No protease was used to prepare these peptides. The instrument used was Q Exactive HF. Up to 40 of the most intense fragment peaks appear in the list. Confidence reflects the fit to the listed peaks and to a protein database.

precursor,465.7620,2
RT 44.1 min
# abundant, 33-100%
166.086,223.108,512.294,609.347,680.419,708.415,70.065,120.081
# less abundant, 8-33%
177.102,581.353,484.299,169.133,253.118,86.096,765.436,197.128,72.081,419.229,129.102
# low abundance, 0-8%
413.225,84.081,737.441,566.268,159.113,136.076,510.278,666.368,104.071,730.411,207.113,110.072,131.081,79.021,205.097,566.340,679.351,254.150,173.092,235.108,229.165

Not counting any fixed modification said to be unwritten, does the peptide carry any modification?
No, none.

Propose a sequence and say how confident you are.
AARNVPVGF, almost certain

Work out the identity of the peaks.
m/z 166.086: y1
m/z 223.108: y2
m/z 512.294: b5
m/z 609.347: b6
m/z 680.419: a7
m/z 708.415: b7
m/z 70.065: immonium P
m/z 120.081: immonium F
m/z 581.353: a6
m/z 484.299: a5
m/z 169.133: internal VP-CO
m/z 765.436: b8
m/z 197.128: internal VP
m/z 72.081: immonium V
m/z 419.229: y4
m/z 413.225: b4
m/z 737.441: a8
m/z 205.097: y2-H2O
m/z 254.150: internal PVG

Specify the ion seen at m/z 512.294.
The annotation at m/z 512.294 is b5, which stands for the first 5 residues (AARNV), charge 1+.

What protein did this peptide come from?
Uracil-DNA glycosylase (UNG, P13051, Homo sapiens), residues 86 to 94.